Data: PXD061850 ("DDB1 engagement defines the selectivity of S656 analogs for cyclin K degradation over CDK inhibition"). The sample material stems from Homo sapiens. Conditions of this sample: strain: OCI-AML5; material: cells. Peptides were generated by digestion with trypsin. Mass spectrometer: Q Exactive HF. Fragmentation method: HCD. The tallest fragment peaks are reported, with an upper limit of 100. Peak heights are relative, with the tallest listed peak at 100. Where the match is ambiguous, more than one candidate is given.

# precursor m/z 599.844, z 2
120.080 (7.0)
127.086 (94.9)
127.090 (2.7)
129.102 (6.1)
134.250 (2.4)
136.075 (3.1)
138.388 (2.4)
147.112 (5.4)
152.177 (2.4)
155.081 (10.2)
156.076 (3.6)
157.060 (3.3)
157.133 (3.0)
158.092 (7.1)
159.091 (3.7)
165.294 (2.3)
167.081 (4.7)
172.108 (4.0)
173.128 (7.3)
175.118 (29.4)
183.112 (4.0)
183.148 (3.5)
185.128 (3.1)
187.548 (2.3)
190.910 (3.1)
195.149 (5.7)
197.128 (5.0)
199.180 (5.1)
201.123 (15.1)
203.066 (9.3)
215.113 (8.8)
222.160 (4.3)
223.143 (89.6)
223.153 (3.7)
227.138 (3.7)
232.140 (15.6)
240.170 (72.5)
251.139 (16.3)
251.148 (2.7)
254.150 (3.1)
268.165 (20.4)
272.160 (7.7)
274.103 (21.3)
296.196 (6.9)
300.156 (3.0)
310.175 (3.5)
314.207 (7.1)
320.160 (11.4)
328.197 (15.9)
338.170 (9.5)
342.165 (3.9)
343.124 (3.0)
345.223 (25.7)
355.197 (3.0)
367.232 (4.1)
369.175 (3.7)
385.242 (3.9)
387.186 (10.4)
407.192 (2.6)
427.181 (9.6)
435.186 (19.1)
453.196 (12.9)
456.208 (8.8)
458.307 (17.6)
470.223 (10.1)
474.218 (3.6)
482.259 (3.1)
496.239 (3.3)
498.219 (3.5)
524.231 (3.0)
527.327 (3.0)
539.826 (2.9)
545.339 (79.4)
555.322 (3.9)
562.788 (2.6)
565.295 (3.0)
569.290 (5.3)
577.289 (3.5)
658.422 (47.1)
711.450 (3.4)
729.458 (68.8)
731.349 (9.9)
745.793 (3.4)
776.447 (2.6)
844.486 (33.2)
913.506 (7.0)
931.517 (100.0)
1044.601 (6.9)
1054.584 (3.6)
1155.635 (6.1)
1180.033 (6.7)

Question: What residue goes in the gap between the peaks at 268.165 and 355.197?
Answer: Taking the difference yields 87.032, in agreement with serine (S), residue mass 87.032.

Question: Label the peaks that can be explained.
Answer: a1+ at 127.086; b1+ at 155.081; internal-AI-CO at 157.133; y1-NH3+ at 158.092; internal-LS-CO at 173.128; y1+ at 175.118; internal-LS-H2O at 183.112; internal-AI at 185.128; internal-LS at 201.123; internal-SD at 203.066; y2-NH3+ at 215.113; y2+ at 232.140; a2+ at 240.170; b2-NH3+ at 251.139; internal-AIS-H2O at 254.150; b2+ at 268.165; internal-AIS at 272.160; internal-SDA at 274.103; internal-ISI-H2O at 296.196; internal-DAI at 300.156; internal-ISI at 314.207; y3-NH3+ at 328.197; b3-NH3+ at 338.170; y3+ at 345.223; b3+ at 355.197; internal-AISI at 385.242; internal-LSDA at 387.186; b4-NH3+ at 453.196; y4+ at 458.307; b4+ at 470.223; b5-NH3+ at 524.231; y5-H2O+ at 527.327; y5+ at 545.339; y6+ at 658.422; y7-H2O+ at 711.450; y7+ at 729.458; y8+ at 844.486; y9-H2O+ at 913.506; y9+ at 931.517; y10+ at 1044.601

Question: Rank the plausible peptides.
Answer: (+26)-QLSDAISIIGR
Probability correct: 85%

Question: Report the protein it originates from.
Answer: Exportin-2 (CSE1L, P55060), residues 110 to 120.

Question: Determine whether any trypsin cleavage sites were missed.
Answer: It has none.